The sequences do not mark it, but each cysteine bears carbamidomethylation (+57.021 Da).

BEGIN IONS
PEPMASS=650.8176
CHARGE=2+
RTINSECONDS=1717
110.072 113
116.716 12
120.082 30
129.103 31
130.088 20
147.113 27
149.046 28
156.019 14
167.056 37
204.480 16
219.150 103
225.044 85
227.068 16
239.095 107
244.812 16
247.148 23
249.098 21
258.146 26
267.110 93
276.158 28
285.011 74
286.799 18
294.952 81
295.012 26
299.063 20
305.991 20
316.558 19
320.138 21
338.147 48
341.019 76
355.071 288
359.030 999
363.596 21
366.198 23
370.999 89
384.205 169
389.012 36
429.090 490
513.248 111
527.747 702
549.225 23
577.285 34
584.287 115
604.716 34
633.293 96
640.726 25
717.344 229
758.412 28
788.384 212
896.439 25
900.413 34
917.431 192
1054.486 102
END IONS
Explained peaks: 110.072 is Imm-H, 120.082 is Imm-F, 129.103 is y1-H2O+, 130.088 is y1-NH3+, 147.113 is y1+, 219.150 is a2+, 247.148 is b2+, 249.098 is int. HE-H2O, 258.146 is y2-H2O+, 267.110 is int. HE, 276.158 is y2+, 320.138 is int. HEA-H2O, 338.147 is int. HEA, 366.198 is b3-H2O+, 384.205 is b3+, 513.248 is b4+, 527.747 is y9++, 577.285 is y10++, 584.287 is b5+, 717.344 is y6+, 788.384 is y7+, 896.439 is b8+, 900.413 is y8-NH3+, 917.431 is y8+, 1054.486 is y9+
Interpretation: FVHEAPSQEQ[Deamidated]K (prob. 98%)
PTMs: deamidation on Q10 | Calculated monoisotopic mass: 1299.6095 Da | Precursor mass error: +8.5 ppm | Explained intensity: 48% | Protein: PR domain zinc finger protein 5 (PRDM5, Q9NQX1) | Residues whose order the peaks leave open: P6-Q8

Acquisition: The sample under study is from Homo sapiens. Protein cleavage by trypsin. MS2 fragmentation method: HCD.